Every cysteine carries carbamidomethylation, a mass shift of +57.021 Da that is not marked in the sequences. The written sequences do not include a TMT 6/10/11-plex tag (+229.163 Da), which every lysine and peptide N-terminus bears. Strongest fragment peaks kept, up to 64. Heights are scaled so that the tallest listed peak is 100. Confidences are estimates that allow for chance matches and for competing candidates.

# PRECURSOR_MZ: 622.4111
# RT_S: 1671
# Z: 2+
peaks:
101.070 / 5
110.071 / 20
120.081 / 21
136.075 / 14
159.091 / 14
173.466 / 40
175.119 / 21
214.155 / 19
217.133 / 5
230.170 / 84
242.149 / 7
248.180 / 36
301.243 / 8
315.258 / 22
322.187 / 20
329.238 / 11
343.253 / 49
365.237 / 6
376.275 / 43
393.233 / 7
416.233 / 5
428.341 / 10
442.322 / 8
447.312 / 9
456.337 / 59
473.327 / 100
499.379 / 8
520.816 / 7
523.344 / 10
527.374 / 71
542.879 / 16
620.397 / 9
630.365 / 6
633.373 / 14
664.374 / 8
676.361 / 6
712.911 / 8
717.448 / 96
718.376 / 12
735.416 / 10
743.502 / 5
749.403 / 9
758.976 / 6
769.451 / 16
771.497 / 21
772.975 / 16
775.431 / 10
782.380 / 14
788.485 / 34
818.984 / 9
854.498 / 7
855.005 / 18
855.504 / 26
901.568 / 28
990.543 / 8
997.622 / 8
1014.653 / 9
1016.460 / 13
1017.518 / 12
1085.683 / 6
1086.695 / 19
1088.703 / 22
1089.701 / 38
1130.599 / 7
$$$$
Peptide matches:
* LLAPFPK, probability 99%
Molecular formula: C56[13C]8H104N10[15N]2O12
Mass error: -2.4 ppm
Cleavages seen: 6 of 6
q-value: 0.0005
Protein match: Protein CSN12 homolog (CTHT_0056910, G0SCE3)
Location: 297-303
Protein's organism: Chaetomium thermophilum
Stretches of unproven order: none
Identified fragments:
120.081 imm(F)
230.170 tag ion
315.258 a1
343.253 b1
376.275 y1
428.341 a2
456.337 b2
473.327 y2
499.379 a3
527.374 b3
620.397 y3
717.448 y4
743.502 a5
771.497 b5
788.485 y5
901.568 y6

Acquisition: The specimen is from Thermochaetoides thermophila. Sample conditions: strain: CGMCC 3.17990; material: mycelium; medium: CCM medium; time: 3 days growth; temperature: 30, 50 and 55 °C mixed in one TMT set; fraction: 16. The peptides result from digestion with trypsin. Spectra were acquired by HCD fragmentation; the instrument was Q Exactive Plus.